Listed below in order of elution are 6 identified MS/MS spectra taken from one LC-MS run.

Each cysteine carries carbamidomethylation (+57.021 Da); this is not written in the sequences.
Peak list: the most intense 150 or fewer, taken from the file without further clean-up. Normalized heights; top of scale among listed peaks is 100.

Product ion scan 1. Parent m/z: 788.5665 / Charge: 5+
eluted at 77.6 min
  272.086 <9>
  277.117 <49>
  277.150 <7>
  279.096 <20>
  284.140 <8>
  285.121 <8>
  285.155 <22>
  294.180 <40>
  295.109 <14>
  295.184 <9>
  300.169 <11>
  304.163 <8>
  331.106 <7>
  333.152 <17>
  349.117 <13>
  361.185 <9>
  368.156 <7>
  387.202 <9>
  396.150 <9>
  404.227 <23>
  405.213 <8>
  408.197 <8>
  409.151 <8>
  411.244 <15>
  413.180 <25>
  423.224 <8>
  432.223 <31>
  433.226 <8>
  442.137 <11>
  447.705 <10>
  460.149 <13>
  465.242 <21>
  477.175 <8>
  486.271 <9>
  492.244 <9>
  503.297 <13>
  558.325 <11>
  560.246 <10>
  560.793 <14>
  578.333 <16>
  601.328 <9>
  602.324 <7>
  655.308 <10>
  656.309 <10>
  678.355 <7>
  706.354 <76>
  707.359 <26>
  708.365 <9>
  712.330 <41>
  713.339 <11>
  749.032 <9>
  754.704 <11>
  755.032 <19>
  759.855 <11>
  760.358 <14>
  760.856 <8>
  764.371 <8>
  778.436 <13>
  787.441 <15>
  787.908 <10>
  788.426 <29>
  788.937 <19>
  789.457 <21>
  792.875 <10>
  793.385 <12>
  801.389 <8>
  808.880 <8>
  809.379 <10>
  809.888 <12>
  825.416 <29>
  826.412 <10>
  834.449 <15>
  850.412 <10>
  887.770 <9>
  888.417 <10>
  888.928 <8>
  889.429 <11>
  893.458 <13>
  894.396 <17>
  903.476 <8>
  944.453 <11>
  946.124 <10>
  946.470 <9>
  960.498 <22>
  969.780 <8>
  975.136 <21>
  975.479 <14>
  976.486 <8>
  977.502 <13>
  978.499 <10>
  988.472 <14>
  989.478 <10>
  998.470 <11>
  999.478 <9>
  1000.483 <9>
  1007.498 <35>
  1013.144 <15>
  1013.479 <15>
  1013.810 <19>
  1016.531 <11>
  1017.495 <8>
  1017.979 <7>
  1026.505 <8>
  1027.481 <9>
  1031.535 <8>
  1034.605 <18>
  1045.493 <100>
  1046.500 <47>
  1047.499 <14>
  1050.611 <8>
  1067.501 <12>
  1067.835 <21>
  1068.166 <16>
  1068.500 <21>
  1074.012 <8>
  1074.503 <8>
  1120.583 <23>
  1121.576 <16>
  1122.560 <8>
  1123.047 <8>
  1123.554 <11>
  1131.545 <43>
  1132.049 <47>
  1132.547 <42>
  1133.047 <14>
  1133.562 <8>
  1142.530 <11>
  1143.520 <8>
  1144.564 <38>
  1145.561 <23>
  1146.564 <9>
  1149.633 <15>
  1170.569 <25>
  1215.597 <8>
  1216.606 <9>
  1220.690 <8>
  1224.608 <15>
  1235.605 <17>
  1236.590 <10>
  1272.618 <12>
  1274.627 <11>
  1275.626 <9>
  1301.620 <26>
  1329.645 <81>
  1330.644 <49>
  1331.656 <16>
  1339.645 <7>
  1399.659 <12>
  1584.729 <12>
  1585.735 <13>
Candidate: GASNM(ox)FLYDSSAETGKPLTTHQWYDGTQKPWEFK with an M+2 precursor
Reliability: highly likely, 90%
Modified residues: oxidation on M5; Observed mass: 3937.796 Da (M+2 peak)
Identified fragments: 294.18 -> y2 | 423.22 -> y3 | 706.35 -> y5 | 834.45 -> y6 | 1120.58 -> y9 | 560.79 -> y9++ | 1235.61 -> y10 | 1584.73 -> y12 | 792.88 -> y12++ | 1131.55 -> y18++ | 754.70 -> y18+++ | 1274.63 -> y21++ | 1013.14 -> y26+++ | 1067.50 -> y27+++ | 477.18 -> b5 | 277.15 -> y2-NH3 | 405.21 -> y3-H2O | 1017.98 -> y16-NH3++ | 1074.01 -> y17-H2O++ | 1122.56 -> y18-H2O++ | 1123.05 -> y18-NH3++ | 1215.60 -> y20-NH3++ | 413.18 -> b5-CH4SO | 460.15 -> b5-NH3 | 560.25 -> b6-CH4SO | 331.11 -> int. SNM(ox)-H2O | 349.12 -> int. SNM(ox) | 408.20 -> int. M(ox)FL | 409.15 -> int. NM(ox)F | 678.36 -> int. PLTTHQ | 295.18 -> y2 iso1 | 707.36 -> y5 iso1 | 708.37 -> y5 iso2 | 755.03 -> y18+++ iso1 | 1013.48 -> y26+++ iso1 | 1013.81 -> y26+++ iso2 | 1067.84 -> y27+++ iso1 | 1068.17 -> y27+++ iso2 | 1068.50 -> y27+++ iso3 | 1123.55 -> y18-NH3++ iso1 | 1132.05 -> y18++ iso1 | 1132.55 -> y18++ iso2 | 1133.05 -> y18++ iso3 | 1585.74 -> y12 iso1

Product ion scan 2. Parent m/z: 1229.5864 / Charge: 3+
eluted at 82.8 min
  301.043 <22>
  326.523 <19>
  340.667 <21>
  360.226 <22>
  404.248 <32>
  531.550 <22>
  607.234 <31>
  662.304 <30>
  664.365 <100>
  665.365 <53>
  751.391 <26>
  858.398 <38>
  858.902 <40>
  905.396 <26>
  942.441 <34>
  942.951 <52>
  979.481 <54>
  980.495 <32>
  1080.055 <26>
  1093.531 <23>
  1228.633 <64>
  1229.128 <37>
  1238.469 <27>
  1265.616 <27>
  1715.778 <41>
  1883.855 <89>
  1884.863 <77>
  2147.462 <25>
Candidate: VIFSSSGGAIYGEQEIYPAPESHATNPMSPYGISK with an M+2 precursor
Reliability: highly likely, 90%
Modified residues: none; Observed mass: 3685.737 Da (M+2 peak)
Identified fragments: 404.25 -> y4 | 664.37 -> y6 | 751.39 -> y7 | 979.48 -> y9 | 1093.53 -> y10 | 1265.62 -> y12 | 1715.78 -> y16 | 858.40 -> y16++ | 1883.86 -> y18 | 942.44 -> y18++ | 360.23 -> b3 | 665.37 -> y6 iso1 | 858.90 -> y16++ iso1 | 942.95 -> y18++ iso1 | 1884.86 -> y18 iso1

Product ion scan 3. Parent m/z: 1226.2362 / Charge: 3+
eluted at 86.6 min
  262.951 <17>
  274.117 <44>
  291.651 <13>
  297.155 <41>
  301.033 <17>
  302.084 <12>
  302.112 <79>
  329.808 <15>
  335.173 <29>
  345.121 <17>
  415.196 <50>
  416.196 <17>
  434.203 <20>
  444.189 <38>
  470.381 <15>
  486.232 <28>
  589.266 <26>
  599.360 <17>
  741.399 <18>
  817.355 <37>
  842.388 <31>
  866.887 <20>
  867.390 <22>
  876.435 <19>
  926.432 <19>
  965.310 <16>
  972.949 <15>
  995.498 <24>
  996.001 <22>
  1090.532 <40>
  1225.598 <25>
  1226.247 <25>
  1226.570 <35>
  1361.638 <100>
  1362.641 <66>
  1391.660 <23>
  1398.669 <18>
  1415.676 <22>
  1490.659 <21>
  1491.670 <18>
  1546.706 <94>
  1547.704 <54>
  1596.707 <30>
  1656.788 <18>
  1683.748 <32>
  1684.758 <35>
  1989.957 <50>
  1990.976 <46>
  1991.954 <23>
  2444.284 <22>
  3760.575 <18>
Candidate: DWLAVEDHCAGIEHVFLHGQPGEVYNIGGGNER with an M+1 precursor
Reliability: highly likely, 90%
Modified residues: only the fixed ones; Observed mass: 3675.687 Da (M+1 peak)
Identified fragments: 589.27 -> y6 | 1361.64 -> y13 | 1546.71 -> y15 | 842.39 -> y16++ | 1090.53 -> y20++ | 302.11 -> b2 | 415.20 -> b3 | 486.23 -> b4 | 817.36 -> b14++ | 866.89 -> b15++ | 274.12 -> a2 | 416.20 -> b3 iso1 | 867.39 -> b15++ iso1 | 1362.64 -> y13 iso1 | 1547.70 -> y15 iso1

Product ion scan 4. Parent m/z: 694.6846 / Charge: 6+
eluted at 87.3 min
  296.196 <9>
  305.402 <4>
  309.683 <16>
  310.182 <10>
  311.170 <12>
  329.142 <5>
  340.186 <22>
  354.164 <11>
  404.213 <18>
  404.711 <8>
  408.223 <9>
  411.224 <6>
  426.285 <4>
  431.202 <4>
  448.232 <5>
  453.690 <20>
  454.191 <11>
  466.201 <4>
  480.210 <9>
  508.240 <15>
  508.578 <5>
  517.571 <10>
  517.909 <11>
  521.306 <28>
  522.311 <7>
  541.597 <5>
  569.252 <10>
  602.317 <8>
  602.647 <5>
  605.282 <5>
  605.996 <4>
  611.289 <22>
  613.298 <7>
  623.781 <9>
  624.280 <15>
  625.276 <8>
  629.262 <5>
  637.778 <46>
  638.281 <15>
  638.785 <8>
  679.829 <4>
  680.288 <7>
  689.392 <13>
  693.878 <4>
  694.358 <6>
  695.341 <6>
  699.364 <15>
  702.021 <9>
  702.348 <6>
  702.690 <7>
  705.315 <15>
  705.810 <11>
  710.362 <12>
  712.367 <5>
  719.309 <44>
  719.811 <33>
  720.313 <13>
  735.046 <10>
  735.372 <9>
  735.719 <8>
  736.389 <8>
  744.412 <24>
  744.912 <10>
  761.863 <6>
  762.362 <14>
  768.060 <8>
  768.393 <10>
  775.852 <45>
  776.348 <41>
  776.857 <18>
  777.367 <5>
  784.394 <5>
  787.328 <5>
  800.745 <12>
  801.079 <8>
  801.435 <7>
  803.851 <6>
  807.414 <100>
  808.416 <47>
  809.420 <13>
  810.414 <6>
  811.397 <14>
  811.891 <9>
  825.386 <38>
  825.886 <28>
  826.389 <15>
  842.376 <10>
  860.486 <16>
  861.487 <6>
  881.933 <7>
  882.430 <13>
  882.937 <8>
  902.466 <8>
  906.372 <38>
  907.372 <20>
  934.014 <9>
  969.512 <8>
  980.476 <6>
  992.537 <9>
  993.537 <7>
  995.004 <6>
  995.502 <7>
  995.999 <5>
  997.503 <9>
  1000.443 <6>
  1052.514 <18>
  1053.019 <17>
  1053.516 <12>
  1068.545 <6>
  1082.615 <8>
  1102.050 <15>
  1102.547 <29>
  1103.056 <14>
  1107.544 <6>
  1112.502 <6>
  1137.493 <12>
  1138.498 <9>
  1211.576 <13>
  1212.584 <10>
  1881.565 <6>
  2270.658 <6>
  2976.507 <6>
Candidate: HELEDYVNHHYLVLPVVDNAGRPWSLDGKPVYCLR with an M+2 precursor
Reliability: almost certain, 99%
Modified residues: only the fixed ones; Observed mass: 4162.064 Da (M+2 peak)
Identified fragments: 448.23 -> y3 | 611.29 -> y4 | 710.36 -> y5 | 807.41 -> y6 | 404.21 -> y6++ | 992.54 -> y8 | 1107.54 -> y9 | 902.47 -> y15++ | 995.00 -> y17++ | 1052.51 -> y18++ | 702.02 -> y18+++ | 1102.05 -> y19++ | 735.05 -> y19+++ | 768.06 -> y20+++ | 787.33 -> b6 | 1000.44 -> b8 | 1137.49 -> b9 | 569.25 -> b9++ | 637.78 -> b10++ | 719.31 -> b11++ | 775.85 -> b12++ | 517.57 -> b12+++ | 825.39 -> b13++ | 881.93 -> b14++ | 431.20 -> y3-NH3 | 602.32 -> y10-NH3++ | 629.26 -> b10-NH3++ | 296.20 -> int. PVV | 329.14 -> int. VDN | 411.22 -> int. PVVD | 404.71 -> y6++ iso1 | 517.91 -> b12+++ iso1 | 638.28 -> b10++ iso1 | 638.79 -> b10++ iso2 | 719.81 -> b11++ iso1 | 720.31 -> b11++ iso2 | 768.39 -> y20+++ iso1 | 776.35 -> b12++ iso1 | 808.42 -> y6 iso1 | 809.42 -> y6 iso2 | 825.89 -> b13++ iso1 | 826.39 -> b13++ iso2 | 882.43 -> b14++ iso1 | 882.94 -> b14++ iso2 | 993.54 -> y8 iso1 | 995.50 -> y17++ iso1 | 996.00 -> y17++ iso2 | 1053.02 -> y18++ iso1 | 1053.52 -> y18++ iso2 | 1102.55 -> y19++ iso1 | 1103.06 -> y19++ iso2 | 1138.50 -> b9 iso1

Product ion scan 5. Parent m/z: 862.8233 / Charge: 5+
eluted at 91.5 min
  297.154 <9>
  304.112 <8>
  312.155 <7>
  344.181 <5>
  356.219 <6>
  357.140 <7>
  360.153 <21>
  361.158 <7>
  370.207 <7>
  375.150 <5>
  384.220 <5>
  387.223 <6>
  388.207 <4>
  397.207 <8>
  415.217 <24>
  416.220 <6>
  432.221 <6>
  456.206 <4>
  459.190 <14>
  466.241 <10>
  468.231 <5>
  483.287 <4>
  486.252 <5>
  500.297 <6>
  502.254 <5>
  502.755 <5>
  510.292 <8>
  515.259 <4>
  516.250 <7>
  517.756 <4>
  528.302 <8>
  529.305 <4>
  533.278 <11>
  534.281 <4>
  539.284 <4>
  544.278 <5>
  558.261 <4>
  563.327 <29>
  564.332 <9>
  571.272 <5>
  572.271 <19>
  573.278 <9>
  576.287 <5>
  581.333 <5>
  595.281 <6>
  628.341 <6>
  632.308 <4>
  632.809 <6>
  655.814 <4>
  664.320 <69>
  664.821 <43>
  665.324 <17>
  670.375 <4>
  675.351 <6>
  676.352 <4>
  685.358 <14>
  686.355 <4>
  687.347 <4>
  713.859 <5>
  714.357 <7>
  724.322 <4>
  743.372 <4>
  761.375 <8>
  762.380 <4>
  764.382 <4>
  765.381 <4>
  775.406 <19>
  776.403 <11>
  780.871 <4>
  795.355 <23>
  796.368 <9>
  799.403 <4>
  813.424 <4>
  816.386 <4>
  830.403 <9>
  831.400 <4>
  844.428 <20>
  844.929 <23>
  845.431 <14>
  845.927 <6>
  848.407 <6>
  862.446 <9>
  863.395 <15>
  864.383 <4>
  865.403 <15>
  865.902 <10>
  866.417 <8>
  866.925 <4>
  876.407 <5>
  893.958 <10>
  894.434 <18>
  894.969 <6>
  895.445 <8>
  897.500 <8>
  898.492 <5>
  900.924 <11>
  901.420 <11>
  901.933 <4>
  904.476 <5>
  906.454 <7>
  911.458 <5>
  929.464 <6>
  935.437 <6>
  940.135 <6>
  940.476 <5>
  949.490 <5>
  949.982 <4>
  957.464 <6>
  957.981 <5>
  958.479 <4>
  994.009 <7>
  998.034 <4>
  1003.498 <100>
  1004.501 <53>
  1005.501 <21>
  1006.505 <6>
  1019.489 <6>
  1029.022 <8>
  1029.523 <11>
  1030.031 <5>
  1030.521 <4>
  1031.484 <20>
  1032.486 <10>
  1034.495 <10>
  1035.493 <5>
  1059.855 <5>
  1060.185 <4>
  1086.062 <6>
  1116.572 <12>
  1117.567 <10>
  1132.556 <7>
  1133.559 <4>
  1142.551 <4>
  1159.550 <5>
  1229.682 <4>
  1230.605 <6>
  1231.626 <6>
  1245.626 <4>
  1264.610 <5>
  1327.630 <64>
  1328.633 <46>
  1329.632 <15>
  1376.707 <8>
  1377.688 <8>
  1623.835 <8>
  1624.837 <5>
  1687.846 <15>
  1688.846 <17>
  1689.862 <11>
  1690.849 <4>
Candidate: FGVQTIDSVGQPFDPAAHQAVTQIASDTVPAQHVAEEYQR with an M+2 precursor
Reliability: highly likely, 95%
Modified residues: none; Observed mass: 4309.080 Da (M+2 peak)
Identified fragments: 466.24 -> y3 | 595.28 -> y4 | 724.32 -> y5 | 795.36 -> y6 | 894.43 -> y7 | 1031.48 -> y8 | 516.25 -> y8++ | 1159.55 -> y9 | 1230.61 -> y10 | 1327.63 -> y11 | 664.32 -> y11++ | 713.86 -> y12++ | 764.38 -> y13++ | 865.40 -> y15++ | 900.92 -> y16++ | 957.46 -> y17++ | 432.22 -> b4 | 533.28 -> b5 | 761.38 -> b7 | 848.41 -> b8 | 1132.56 -> b11 | 1376.71 -> b13 | 876.41 -> y7-H2O | 571.27 -> y9-H2O++ | 655.81 -> y11-NH3++ | 515.26 -> b5-H2O | 628.34 -> b6-H2O | 743.37 -> b7-H2O | 830.40 -> b8-H2O | 929.46 -> b9-H2O | 1245.63 -> b24-H2O++ | 297.15 -> int. PAQ | 304.11 -> int. SDT | 360.15 -> int. PFD | 375.15 -> int. ASDT | 415.22 -> int. IDSV | 576.29 -> int. PAAHQA | 361.16 -> int. PFD iso1 | 416.22 -> int. IDSV iso1 | 534.28 -> b5 iso1 | 664.82 -> y11++ iso1 | 665.32 -> y11++ iso2 | 714.36 -> y12++ iso1 | 762.38 -> b7 iso1 | 831.40 -> b8-H2O iso1 | 865.90 -> y15++ iso1 | 901.42 -> y16++ iso1 | 1032.49 -> y8 iso1 | 1133.56 -> b11 iso1 | 1328.63 -> y11 iso1 | 1329.63 -> y11 iso2

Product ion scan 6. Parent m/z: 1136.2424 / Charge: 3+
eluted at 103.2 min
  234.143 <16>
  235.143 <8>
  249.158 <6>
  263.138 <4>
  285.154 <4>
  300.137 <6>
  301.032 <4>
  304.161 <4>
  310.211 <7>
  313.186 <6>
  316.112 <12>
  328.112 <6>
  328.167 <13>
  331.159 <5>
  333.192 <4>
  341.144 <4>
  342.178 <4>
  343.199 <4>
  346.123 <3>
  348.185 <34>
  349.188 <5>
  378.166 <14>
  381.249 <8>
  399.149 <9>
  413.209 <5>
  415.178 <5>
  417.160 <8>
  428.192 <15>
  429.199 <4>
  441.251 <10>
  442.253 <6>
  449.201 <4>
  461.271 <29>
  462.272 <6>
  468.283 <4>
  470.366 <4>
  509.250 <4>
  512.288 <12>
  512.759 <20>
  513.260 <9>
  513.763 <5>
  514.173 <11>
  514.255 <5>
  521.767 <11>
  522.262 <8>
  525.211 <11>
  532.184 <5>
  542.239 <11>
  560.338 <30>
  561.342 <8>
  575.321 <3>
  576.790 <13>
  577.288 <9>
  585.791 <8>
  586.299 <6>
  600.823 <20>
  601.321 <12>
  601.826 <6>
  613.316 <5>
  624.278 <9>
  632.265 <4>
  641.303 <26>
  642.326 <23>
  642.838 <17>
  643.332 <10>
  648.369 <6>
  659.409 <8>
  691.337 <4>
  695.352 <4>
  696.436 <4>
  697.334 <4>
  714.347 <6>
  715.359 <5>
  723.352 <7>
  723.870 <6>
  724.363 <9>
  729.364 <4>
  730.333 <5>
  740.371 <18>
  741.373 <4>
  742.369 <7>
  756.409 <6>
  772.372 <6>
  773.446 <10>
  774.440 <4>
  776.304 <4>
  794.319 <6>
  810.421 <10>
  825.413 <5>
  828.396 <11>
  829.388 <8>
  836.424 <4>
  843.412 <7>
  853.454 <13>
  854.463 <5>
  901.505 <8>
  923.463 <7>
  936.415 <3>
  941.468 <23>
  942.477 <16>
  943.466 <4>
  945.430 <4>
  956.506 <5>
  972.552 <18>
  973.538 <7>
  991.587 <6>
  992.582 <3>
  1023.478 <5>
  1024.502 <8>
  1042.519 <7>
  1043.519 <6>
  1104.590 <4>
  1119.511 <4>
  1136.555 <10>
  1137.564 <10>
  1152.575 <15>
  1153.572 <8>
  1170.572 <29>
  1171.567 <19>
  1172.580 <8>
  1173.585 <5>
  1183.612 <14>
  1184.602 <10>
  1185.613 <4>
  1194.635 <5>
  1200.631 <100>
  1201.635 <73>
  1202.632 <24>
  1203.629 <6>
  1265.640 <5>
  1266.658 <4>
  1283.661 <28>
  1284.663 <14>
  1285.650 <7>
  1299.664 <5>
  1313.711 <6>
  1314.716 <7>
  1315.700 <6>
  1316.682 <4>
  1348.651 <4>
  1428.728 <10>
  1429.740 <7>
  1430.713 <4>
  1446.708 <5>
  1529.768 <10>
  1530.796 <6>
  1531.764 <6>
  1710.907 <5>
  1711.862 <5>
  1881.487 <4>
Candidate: MPVLASDGGLTQIYVDAETDIPM(ox)AQNVVINSK with an M+1 precursor
Reliability: highly likely, 85%
Alternative assignments: something unlisted, less likely, 15%
Modified residues: oxidation on M23; Observed mass: 3405.705 Da (M+1 peak)
Identified fragments: 234.14 -> y2 | 348.19 -> y3 | 461.27 -> y4 | 560.34 -> y5 | 659.41 -> y6 | 773.45 -> y7 | 901.51 -> y8 | 972.55 -> y9 | 328.17 -> b3 | 441.25 -> b4 | 512.29 -> b5 | 714.35 -> b7 | 828.40 -> b9 | 941.47 -> b10 | 1042.52 -> b11 | 1170.57 -> b12 | 1283.66 -> b13 | 1446.71 -> b14 | 331.16 -> y3-NH3 | 923.46 -> b10-H2O | 1024.50 -> b11-H2O | 1152.58 -> b12-H2O | 1265.64 -> b13-H2O | 1428.73 -> b14-H2O | 310.21 -> int. PVL | 313.19 -> int. NVV | 316.11 -> int. DAE | 328.11 -> int. ETD-H2O | 342.18 -> int. QNV | 343.20 -> int. LTQ | 346.12 -> int. ETD | 378.17 -> int. YVD | 381.25 -> int. PVLA | 413.21 -> int. AQNV | 415.18 -> int. VDAE | 417.16 -> int. DAET | 449.20 -> int. YVDA | 468.28 -> int. PVLAS | 349.19 -> y3 iso1 | 442.25 -> b4 iso1 | 462.27 -> y4 iso1 | 561.34 -> y5 iso1 | 942.48 -> b10 iso1 | 1043.52 -> b11 iso1 | 1153.57 -> b12-H2O iso1 | 1171.57 -> b12 iso1 | 1172.58 -> b12 iso2 | 1173.59 -> b12 iso3 | 1284.66 -> b13 iso1 | 1429.74 -> b14-H2O iso1

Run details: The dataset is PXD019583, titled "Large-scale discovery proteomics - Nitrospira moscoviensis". The biological material was derived from Nitrospira moscoviensis. The sample: run type: fraction series; strain: M-1; genome: NZ_CP011801.1; material: cells; medium: NOB mineral salts medium with nitrite; setting: membrane bioreactor, steady state; extract: soluble protein fraction, high pH reversed-phase fractionated; fraction: high pH fraction 6. Digestion: trypsin. Measured on Q Exactive.